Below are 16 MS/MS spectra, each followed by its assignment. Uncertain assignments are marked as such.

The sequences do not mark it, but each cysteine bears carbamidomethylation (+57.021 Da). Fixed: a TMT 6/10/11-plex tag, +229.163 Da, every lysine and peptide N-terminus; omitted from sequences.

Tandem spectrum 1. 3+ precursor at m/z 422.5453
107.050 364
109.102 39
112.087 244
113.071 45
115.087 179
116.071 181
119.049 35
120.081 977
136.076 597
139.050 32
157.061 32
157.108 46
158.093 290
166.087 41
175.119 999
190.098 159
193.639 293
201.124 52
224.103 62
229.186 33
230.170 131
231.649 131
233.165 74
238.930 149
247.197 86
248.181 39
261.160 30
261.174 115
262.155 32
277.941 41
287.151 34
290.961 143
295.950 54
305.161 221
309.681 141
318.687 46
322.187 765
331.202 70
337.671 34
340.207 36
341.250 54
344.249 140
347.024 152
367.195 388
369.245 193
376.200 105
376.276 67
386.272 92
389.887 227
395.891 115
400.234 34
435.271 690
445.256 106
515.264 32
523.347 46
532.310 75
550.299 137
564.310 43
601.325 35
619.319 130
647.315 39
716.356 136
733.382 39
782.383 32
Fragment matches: {"175.12": "y1+", "120.08": "Imm-F", "322.19": "y2+", "435.27": "y3+", "136.08": "Imm-Y", "367.20": "b4-H3PO4++", "193.64": "b1++", "158.09": "y1-NH3+", "112.09": "Imm-R-NH3", "389.89": "prec-H3PO4+++", "305.16": "y2-NH3+", "309.68": "b3-H3PO4++", "550.30": "y4+", "230.17": "cleaved tag", "619.32": "y5-H3PO4+", "386.27": "b1+", "532.31": "b2-NH3+", "233.17": "IF-CO internal", "157.11": "y1-H2O+", "733.38": "b4-H3PO4+", "782.38": "y6-H3PO4+", "261.16": "IF internal"}
Peptide matches:
1. RYS[Phospho]DIFR - 0.99

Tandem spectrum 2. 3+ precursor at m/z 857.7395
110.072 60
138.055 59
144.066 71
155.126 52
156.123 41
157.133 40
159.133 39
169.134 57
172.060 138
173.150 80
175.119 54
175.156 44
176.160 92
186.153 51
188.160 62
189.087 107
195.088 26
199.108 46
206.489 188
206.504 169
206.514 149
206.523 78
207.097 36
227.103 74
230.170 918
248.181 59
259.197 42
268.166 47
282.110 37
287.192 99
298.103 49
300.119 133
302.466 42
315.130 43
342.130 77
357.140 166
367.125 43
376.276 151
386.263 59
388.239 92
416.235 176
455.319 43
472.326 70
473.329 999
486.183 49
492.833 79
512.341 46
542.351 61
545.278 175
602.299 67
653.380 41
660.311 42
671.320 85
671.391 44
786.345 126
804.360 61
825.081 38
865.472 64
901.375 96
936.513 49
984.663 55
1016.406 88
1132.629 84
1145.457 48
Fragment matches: {"473.33": "y2+", "230.17": "cleaved tag", "416.24": "b2+", "545.28": "b3+", "376.28": "y1+", "786.35": "b6-H3PO4+", "287.19": "b1+", "901.38": "b7-H3PO4+", "388.24": "a2+", "1016.41": "b8-H3PO4+", "671.32": "b5-H3PO4+", "492.83": "y5++", "602.30": "b4+", "984.66": "y5+", "512.34": "GPK internal", "455.32": "y2-H2O+", "259.20": "a1+", "825.08": "prec-H3PO4+++"}
Peptide matches:
1. GEEGS[Phospho]DDDETENGPKPK - 0.95

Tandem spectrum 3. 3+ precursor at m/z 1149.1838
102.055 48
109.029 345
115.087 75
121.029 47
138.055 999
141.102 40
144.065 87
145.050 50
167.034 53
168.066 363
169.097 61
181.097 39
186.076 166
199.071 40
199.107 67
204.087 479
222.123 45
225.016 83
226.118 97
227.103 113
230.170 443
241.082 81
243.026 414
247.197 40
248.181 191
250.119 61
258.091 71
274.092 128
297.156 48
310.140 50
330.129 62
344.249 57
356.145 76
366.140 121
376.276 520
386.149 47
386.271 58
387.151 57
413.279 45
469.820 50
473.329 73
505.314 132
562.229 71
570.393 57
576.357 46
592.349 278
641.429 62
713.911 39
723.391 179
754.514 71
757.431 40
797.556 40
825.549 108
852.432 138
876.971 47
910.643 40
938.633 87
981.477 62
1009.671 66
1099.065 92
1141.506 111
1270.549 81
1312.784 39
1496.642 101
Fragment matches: none
Peptide matches: unidentified

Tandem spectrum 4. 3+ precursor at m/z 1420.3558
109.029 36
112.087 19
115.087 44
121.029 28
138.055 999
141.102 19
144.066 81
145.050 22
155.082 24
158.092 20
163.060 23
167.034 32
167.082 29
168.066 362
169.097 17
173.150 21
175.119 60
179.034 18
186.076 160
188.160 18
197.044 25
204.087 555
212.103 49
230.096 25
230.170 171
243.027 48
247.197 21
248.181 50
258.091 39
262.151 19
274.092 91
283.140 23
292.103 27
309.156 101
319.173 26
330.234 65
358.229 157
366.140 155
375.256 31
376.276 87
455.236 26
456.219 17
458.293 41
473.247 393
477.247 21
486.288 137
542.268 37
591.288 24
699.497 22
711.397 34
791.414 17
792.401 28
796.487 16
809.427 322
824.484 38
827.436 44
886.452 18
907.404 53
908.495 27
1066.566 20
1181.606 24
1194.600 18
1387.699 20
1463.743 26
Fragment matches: none
Peptide matches: not identified

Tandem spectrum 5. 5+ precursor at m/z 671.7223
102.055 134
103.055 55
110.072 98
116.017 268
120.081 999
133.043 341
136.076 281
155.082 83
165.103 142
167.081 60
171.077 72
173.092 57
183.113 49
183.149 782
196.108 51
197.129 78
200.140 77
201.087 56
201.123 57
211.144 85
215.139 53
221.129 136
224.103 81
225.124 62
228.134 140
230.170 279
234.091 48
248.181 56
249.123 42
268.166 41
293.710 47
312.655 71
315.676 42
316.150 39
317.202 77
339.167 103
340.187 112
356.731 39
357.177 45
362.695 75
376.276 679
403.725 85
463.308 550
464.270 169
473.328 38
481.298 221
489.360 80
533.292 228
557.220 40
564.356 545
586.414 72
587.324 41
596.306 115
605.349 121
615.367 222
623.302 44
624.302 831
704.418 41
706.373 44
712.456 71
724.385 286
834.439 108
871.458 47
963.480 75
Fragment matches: none
Peptide matches: unassigned

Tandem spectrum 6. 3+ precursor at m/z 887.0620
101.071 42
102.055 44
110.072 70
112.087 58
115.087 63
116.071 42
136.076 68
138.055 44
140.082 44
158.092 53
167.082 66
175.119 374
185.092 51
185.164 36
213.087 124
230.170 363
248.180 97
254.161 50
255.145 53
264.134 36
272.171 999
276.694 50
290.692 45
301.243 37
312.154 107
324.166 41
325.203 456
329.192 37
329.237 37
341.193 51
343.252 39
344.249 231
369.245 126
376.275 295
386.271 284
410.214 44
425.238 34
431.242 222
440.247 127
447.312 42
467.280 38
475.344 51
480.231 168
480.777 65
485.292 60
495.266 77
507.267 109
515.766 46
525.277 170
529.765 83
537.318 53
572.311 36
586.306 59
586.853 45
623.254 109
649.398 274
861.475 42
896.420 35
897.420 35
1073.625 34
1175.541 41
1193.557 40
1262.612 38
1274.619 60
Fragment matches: {"272.17": "y2+", "325.20": "b4-H3PO4++", "175.12": "y1+", "230.17": "cleaved tag", "386.27": "b1+", "649.40": "b4-H3PO4+", "431.24": "b6-H3PO4++", "525.28": "y5-H3PO4+", "480.23": "b6++", "213.09": "PD internal", "623.25": "y5+", "312.15": "PDV internal", "529.77": "b7++", "167.08": "PS-H2O internal", "480.78": "b7-H3PO4++", "586.31": "b8++", "112.09": "Imm-R-NH3", "158.09": "y1-NH3+", "255.15": "y2-NH3+", "537.32": "b8-H3PO4++", "341.19": "y3-H3PO4+", "185.09": "PS internal", "254.16": "y2-H2O+", "290.69": "b3++", "586.85": "b9-H3PO4++", "102.06": "Imm-E", "861.48": "b6-H3PO4+", "101.07": "Imm-Q", "897.42": "y8-H3PO4+ iso1", "896.42": "y8-H3PO4+", "1073.63": "b8-H3PO4+", "425.24": "PDVI internal"}
Peptide matches:
1. RPPS[Phospho]PDVIVLS[Phospho]DNEQPSS[Phospho]PR - 0.98

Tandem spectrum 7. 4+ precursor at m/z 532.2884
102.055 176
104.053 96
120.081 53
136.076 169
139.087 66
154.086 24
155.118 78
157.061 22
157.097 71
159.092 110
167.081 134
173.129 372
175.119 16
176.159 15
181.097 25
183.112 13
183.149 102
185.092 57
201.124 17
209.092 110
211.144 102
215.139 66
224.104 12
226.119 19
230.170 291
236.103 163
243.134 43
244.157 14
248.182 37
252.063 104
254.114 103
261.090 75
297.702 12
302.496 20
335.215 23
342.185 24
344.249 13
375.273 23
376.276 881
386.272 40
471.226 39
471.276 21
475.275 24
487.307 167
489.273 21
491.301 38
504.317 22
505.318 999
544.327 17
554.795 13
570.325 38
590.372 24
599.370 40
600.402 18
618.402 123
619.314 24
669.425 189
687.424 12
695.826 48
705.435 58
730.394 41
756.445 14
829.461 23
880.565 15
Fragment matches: {"505.32": "y2+", "376.28": "y1+", "173.13": "SI-CO internal", "230.17": "cleaved tag", "669.43": "b4-H3PO4+", "102.06": "Imm-E", "487.31": "y2-H2O+", "167.08": "PS-H2O internal", "618.40": "y3+", "183.15": "PL-CO internal", "211.14": "PL internal", "104.05": "Imm-M", "261.09": "ME internal", "157.10": "PS-CO internal", "215.14": "IT internal", "705.44": "y4+", "185.09": "PS internal", "243.13": "IE internal", "386.27": "b1+", "471.23": "PLME internal", "570.33": "b8-H3PO4++", "619.31": "b8++", "342.19": "PLM internal", "335.22": "b4-H3PO4++", "489.27": "b6++", "600.40": "b3+", "201.12": "SI internal", "244.16": "y2-H2O++", "183.11": "SI-H2O internal", "554.80": "b7++", "687.42": "y4-H2O+"}
Peptide matches:
1. RITS[Phospho]PLMEPSSIEK - 0.98

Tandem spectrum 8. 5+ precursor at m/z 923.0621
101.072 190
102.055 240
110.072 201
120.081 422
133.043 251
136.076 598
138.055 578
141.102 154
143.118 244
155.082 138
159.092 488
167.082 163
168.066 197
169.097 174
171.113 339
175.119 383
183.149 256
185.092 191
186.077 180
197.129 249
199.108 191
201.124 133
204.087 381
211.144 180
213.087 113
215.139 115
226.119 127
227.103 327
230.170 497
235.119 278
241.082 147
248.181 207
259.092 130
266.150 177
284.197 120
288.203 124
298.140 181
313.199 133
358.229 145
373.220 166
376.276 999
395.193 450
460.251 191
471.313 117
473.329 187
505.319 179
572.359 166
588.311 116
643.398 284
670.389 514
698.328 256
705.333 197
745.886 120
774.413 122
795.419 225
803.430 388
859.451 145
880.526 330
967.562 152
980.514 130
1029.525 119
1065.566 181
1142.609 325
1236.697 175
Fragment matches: none
Peptide matches: none found

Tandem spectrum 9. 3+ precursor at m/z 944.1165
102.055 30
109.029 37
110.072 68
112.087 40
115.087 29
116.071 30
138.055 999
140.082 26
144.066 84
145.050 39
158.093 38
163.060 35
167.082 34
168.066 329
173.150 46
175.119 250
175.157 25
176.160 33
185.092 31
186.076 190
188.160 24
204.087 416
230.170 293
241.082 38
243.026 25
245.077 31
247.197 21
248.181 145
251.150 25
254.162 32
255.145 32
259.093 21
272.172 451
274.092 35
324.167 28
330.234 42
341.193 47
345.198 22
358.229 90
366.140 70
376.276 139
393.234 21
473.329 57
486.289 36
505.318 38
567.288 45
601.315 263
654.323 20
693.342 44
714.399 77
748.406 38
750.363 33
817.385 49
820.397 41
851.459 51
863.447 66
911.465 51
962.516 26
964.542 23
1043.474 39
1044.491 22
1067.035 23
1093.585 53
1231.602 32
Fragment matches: {"272.17": "y2+", "230.17": "cleaved tag", "601.32": "b3+", "175.12": "y1+", "358.23": "b1+", "714.40": "b4+", "110.07": "Imm-H", "1093.59": "b7+", "911.47": "prec-H3PO4+++", "851.46": "b5+", "817.39": "y7-H3PO4+", "341.19": "y3-H3PO4+", "567.29": "y5-H3PO4+", "330.23": "a1+", "820.40": "y14-H3PO4++", "112.09": "Imm-R-NH3", "1043.47": "y9-H3PO4+", "158.09": "y1-NH3+", "486.29": "b2+", "255.15": "y2-NH3+", "254.16": "y2-H2O+", "102.06": "Imm-E", "964.54": "b6+", "1044.49": "y9-H3PO4+ iso1", "654.32": "y6-H3PO4+"}
Peptide matches:
1. QQDLHLESPQRQPEYSPES[Phospho]PR - 0.98

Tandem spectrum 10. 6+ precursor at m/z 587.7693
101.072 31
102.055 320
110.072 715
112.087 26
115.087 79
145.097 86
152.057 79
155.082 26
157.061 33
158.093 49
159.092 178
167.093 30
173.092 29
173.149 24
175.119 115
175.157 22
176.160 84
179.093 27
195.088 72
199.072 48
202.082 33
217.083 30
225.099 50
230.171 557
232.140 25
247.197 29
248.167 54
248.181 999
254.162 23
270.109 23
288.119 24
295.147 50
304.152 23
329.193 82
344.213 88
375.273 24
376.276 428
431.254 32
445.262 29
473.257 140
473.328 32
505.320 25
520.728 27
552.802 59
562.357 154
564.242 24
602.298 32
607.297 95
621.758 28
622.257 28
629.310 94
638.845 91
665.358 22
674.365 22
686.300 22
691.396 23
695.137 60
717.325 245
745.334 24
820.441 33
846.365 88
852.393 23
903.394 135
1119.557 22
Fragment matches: none
Peptide matches: unknown

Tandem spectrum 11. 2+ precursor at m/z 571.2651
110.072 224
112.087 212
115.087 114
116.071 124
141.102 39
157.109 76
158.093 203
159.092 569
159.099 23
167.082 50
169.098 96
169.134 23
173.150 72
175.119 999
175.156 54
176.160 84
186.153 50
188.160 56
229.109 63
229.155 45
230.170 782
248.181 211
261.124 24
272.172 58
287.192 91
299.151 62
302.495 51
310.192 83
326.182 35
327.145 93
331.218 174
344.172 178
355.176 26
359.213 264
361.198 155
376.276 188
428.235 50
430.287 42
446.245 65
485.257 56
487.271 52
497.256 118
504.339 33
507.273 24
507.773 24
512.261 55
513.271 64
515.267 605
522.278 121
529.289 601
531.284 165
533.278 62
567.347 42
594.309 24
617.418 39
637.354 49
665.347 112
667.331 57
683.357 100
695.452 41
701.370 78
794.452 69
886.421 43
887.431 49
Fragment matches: {"175.12": "y1+", "230.17": "cleaved tag", "515.27": "b3-H3PO4+", "529.29": "y4+", "159.09": "Imm-W", "359.21": "b1+", "112.09": "Imm-R-NH3", "158.09": "y1-NH3+", "344.17": "y2-NH3+", "331.22": "a1+", "361.20": "y2+", "522.28": "prec-H3PO4++", "683.36": "b5-H3PO4+", "169.10": "PA internal", "157.11": "y1-H2O+", "446.25": "b2+", "512.26": "y4-NH3+", "428.24": "b2-H2O+", "141.10": "PA-CO internal", "355.18": "PAW internal", "159.10": "y1-NH3+ iso1"}
Peptide matches:
1. ESS[Phospho]PAWR - 0.95

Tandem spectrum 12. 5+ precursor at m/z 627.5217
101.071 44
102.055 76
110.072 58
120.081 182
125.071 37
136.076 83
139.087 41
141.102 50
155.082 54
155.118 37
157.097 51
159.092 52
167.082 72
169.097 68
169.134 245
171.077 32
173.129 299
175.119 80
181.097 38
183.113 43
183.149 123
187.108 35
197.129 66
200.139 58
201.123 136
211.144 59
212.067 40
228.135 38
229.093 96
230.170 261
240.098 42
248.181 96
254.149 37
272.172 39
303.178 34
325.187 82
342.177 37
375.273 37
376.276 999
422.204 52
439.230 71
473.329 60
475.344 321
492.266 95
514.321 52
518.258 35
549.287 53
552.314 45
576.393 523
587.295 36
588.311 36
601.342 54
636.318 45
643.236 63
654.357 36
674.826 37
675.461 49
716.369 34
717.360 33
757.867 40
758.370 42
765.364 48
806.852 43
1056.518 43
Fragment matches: none
Peptide matches: no confident match

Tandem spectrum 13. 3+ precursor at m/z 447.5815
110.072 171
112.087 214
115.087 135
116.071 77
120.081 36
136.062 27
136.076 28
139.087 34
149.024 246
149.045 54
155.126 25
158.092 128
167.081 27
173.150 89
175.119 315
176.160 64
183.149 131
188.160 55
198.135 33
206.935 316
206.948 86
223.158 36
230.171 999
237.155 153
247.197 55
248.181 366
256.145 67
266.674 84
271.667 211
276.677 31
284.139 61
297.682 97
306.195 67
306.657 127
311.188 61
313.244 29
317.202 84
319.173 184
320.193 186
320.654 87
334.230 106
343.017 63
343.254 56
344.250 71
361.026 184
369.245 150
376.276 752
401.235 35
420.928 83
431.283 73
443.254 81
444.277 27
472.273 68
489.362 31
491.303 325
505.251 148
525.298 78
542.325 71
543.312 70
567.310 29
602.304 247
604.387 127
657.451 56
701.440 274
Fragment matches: {"230.17": "cleaved tag", "376.28": "y1+", "491.30": "y2+", "701.44": "y4+", "112.09": "Imm-R-NH3", "271.67": "b3-H3PO4++", "320.19": "b4-H3PO4++", "237.16": "b2++", "604.39": "y3+", "320.65": "b3++", "317.20": "b1+", "542.33": "b3-H3PO4+"}
Peptide matches:
1. SRS[Phospho]PLDK - 0.98

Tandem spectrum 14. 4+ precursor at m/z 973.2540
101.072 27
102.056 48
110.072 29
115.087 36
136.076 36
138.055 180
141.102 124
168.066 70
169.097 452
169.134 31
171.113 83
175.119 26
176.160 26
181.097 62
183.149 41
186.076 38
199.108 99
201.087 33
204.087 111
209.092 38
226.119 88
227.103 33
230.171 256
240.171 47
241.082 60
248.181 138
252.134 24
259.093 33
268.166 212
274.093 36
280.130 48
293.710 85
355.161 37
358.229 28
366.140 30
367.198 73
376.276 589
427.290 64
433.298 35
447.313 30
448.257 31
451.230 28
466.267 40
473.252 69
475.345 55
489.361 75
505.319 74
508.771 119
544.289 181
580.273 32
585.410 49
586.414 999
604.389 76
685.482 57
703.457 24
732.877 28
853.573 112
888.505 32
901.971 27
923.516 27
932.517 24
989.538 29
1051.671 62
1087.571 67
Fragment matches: none
Peptide matches: no reliable match

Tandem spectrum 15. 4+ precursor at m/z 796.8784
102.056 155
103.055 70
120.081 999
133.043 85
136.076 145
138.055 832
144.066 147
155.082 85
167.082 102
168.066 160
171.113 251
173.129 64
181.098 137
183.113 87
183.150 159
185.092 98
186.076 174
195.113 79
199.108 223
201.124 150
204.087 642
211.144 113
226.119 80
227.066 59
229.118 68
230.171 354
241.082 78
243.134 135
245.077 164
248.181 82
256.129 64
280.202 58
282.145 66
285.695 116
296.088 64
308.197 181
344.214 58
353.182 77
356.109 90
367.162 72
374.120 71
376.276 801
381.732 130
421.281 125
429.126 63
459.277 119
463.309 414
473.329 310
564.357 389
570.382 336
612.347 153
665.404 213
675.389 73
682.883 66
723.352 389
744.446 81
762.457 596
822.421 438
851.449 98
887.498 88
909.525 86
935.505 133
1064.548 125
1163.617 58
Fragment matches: {"120.08": "Imm-F", "376.28": "y1+", "762.46": "y5+", "822.42": "b5+", "463.31": "y2+", "564.36": "y3+", "723.35": "b4+", "230.17": "cleaved tag", "171.11": "PT-CO internal", "199.11": "PT internal", "665.40": "y4+", "245.08": "DE internal", "102.06": "Imm-E", "201.12": "EV-CO internal", "136.08": "Imm-Y", "181.10": "PT-H2O internal", "243.13": "IE internal", "935.51": "b6+", "381.73": "y5++", "1064.55": "b7+", "356.11": "EED-H2O internal", "909.53": "y6+", "744.45": "y5-H2O+", "374.12": "EED internal", "229.12": "EV internal", "227.07": "DE-H2O internal", "1163.62": "b8+", "344.21": "b1+"}
Peptide matches:
1. NYSEVIEVDES[Phospho]DVEEDIFPTTSK picked at isotope +1 - 0.99

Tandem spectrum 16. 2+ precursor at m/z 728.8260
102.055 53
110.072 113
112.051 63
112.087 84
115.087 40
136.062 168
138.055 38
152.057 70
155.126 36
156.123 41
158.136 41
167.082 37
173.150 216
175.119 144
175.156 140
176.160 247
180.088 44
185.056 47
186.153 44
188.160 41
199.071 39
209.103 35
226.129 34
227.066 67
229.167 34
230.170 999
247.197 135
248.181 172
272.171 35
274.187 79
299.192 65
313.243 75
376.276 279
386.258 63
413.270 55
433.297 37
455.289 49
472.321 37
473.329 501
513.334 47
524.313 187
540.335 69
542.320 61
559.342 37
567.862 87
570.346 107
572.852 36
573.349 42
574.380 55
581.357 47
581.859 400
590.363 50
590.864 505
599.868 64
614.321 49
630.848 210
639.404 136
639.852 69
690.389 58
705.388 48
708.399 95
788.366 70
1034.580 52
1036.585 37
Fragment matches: none
Peptide matches: unassigned

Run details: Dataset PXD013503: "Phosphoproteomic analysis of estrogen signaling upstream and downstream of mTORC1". The sample material stems from Homo sapiens. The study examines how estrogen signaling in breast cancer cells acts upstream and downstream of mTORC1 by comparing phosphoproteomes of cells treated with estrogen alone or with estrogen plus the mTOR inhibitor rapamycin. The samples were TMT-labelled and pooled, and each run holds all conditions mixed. Note that the instrument was Q Exactive.